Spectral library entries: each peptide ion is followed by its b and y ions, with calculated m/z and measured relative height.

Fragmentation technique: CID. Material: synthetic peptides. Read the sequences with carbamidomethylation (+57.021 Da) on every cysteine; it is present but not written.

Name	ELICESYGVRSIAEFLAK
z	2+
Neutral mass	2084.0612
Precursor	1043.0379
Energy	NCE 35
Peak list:
331.234:1 [y3+]|356.218:1 [b3+]|
478.302:9 [y4+]|516.249:1 [b4+]|
567.338:1 [y10++]|595.848:1 [y11++]|
604.292:1 [b10++]|607.345:4 [y5+]|
645.291:2 [b5+]|647.808:4 [b11++]|
677.380:3 [y12++]|678.382:7 [y6+]|
704.350:3 [b12++]|720.896:9 [y13++]|
732.323:2 [b6+]|739.869:4 [b13++]|
785.417:4 [y14++]|791.466:4 [y7+]|
804.390:6 [b14++]|865.433:13 [y15++]|
877.925:6 [b15++]|878.498:10 [y8+]|
895.387:2 [b7+]|921.975:11 [y16++]|
934.467:6 [b16++]|952.408:3 [b8+]|
969.985:5 [b17++]|1034.599:100 [y9+]|
1051.476:2 [b9+]|1133.668:3 [y10+]|
1190.689:9 [y11+]|1207.578:6 [b10+]|
1294.610:5 [b11+]|1353.753:5 [y12+]|
1407.694:9 [b12+]|1440.785:11 [y13+]|
1478.731:9 [b13+]|1569.827:3 [y14+]|
1607.773:18 [b14+]|1729.858:4 [y15+]|
1754.842:7 [b15+]|1842.942:2 [y16+]|
1867.926:11 [b16+]|1938.963:7 [b17+]

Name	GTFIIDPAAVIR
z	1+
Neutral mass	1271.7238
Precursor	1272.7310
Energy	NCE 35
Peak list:
387.271:1 [y3+]|419.229:1 [b4+]|
458.309:1 [y4+]|529.346:1 [y5+]|
532.313:1 [b5+]|626.398:100 [y6+]|
647.340:1 [b6+]|741.425:1 [y7+]|
744.393:1 [b7+]|815.430:1 [b8+]|
854.509:1 [y8+]|886.467:1 [b9+]|
967.594:2 [y9+]|985.535:2 [b10+]|
1098.619:1 [b11+]|1114.662:1 [y10+]|
1215.710:1 [y11+]

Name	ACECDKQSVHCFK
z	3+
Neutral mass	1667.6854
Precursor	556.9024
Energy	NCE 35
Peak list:
227.610:1 [y3++]|232.075:11 [b2+]|
294.181:3 [y2+]|296.139:8 [y4++]|
345.673:2 [y5++]|361.118:4 [b3+]|
382.639:1 [b6++]|389.189:3 [y6++]|
446.668:2 [b7++]|453.219:2 [y7++]|
454.212:13 [y3+]|490.184:6 [b8++]|
517.266:31 [y8++]|521.148:7 [b4+]|
574.779:5 [y9++]|591.271:31 [y4+]|
608.248:5 [b10++]|636.175:10 [b5+]|
654.795:36 [y10++]|688.263:4 [b11++]|
690.339:8 [y5+]|719.316:100 [y11++]|
761.797:6 [b12++]|764.270:3 [b6+]|
777.371:12 [y6+]|799.331:14 [y12++]|
892.329:2 [b7+]|905.430:3 [y7+]|
979.361:4 [b8+]|1033.525:1 [y8+]|
1078.429:3 [b9+]|1148.552:1 [y9+]|
1215.488:1 [b10+]|1308.582:1 [y10+]

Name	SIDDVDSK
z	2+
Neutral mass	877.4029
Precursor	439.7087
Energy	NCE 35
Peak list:
147.113:1 [y1+]|201.123:26 [b2+]|
234.145:4 [y2+]|282.137:1 [y5++]|
316.150:3 [b3+]|339.651:21 [y6++]|
349.172:2 [y3+]|396.193:2 [y7++]|
431.177:15 [b4+]|448.240:1 [y4+]|
530.246:1 [b5+]|563.267:5 [y5+]|
645.273:5 [b6+]|678.294:100 [y6+]|
732.305:1 [b7+]|791.378:1 [y7+]

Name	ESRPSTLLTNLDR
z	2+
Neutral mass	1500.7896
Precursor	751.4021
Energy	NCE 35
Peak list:
290.146:2 [y2+]|366.206:1 [y6++]|
373.183:7 [b3+]|386.203:1 [b7++]|
403.230:2 [y3+]|470.236:2 [b4+]|
473.272:1 [y8++]|493.269:1 [b9++]|
517.273:2 [y4+]|550.291:4 [b10++]|
557.268:3 [b5+]|565.314:2 [y10++]|
606.833:2 [b11++]|618.321:6 [y5+]|
643.365:4 [y11++]|658.315:3 [b6+]|
664.346:3 [b12++]|686.881:100 [y12++]|
731.405:6 [y6+]|771.400:2 [b7+]|
844.489:5 [y7+]|884.484:5 [b8+]|
945.536:6 [y8+]|985.531:3 [b9+]|
1032.568:2 [y9+]|1099.574:3 [b10+]|
1129.621:31 [y10+]|1212.658:3 [b11+]|
1285.722:1 [y11+]|1327.685:29 [b12+]|
1372.754:1 [y12+]

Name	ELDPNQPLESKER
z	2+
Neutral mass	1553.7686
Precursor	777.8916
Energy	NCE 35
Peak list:
243.134:1 [b2+]|304.162:1 [y2+]|
358.161:1 [b3+]|381.211:1 [y6++]|
432.257:1 [y3+]|455.214:1 [b4+]|
493.767:1 [y8++]|519.289:5 [y4+]|
550.788:1 [y9++]|569.257:1 [b5+]|
599.315:100 [y10++]|626.314:1 [b11++]|
648.331:4 [y5+]|656.828:7 [y11++]|
697.315:3 [b6+]|713.370:3 [y12++]|
761.415:1 [y6+]|794.368:1 [b7+]|
858.468:23 [y7+]|907.452:1 [b8+]|
986.527:3 [y8+]|1036.495:1 [b9+]|
1100.569:1 [y9+]|1123.527:1 [b10+]|
1197.622:4 [y10+]|1251.622:1 [b11+]|
1312.649:1 [y11+]|1380.664:1 [b12+]

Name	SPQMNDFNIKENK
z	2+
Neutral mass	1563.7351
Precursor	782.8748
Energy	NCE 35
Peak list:
261.156:22 [y2+]|313.151:9 [b3+]|
373.214:9 [y6++]|390.198:30 [y3+]|
444.191:17 [b4+]|446.748:6 [y7++]|
504.261:2 [y8++]|518.293:65 [y4+]|
558.234:14 [b5+]|561.283:3 [y9++]|
588.279:1 [b10++]|626.803:11 [y10++]|
631.377:25 [y5+]|652.801:11 [b11++]|
673.261:98 [b6+]|690.832:77 [y11++]|
709.822:30 [b12++]|739.359:97 [y12++]|
745.420:37 [y6+]|820.329:9 [b7+]|
892.489:100 [y7+]|934.372:10 [b8+]|
1007.516:40 [y8+]|1047.456:58 [b9+]|
1121.559:90 [y9+]|1175.551:27 [b10+]|
1252.599:74 [y10+]|1304.594:43 [b11+]|
1380.658:17 [y11+]|1418.637:16 [b12+]|
1477.710:1 [y12+]

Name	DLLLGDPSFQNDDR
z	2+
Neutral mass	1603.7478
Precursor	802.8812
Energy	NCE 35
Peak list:
229.118:3 [b2+]|290.146:3 [y2+]|
342.202:27 [b3+]|405.173:1 [y3+]|
441.191:1 [y7++]|455.286:16 [b4+]|
489.717:3 [y8++]|512.308:6 [b5+]|
519.216:7 [y4+]|547.231:1 [y9++]|
575.742:1 [y10++]|627.335:26 [b6+]|
632.284:31 [y11++]|647.274:10 [y5+]|
688.826:30 [y12++]|724.388:1 [b7+]|
745.368:2 [y13++]|794.343:8 [y6+]|
811.420:1 [b8+]|881.375:4 [y7+]|
958.488:6 [b9+]|978.428:100 [y8+]|
1086.547:6 [b10+]|1093.454:21 [y9+]|
1150.476:78 [y10+]|1200.589:2 [b11+]|
1263.560:18 [y11+]|1315.616:2 [b12+]|
1376.644:1 [y12+]|1430.643:1 [b13+]

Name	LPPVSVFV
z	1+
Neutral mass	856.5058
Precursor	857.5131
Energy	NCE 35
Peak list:
265.155:1 [y2+]|308.197:1 [b3+]|
364.223:1 [y3+]|407.265:17 [b4+]|
451.255:1 [y4+]|494.297:9 [b5+]|
550.324:1 [y5+]|593.366:100 [b6+]|
647.376:18 [y6+]|740.434:80 [b7+]|
744.429:21 [y7+]

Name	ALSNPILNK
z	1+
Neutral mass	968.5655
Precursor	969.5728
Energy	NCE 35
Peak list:
374.240:13 [y3+]|386.203:5 [b4+]|
483.256:9 [b5+]|487.324:2 [y4+]|
584.377:100 [y5+]|596.340:25 [b6+]|
698.420:22 [y6+]|709.424:28 [b7+]|
785.452:34 [y7+]|823.467:15 [b8+]|
898.536:3 [y8+]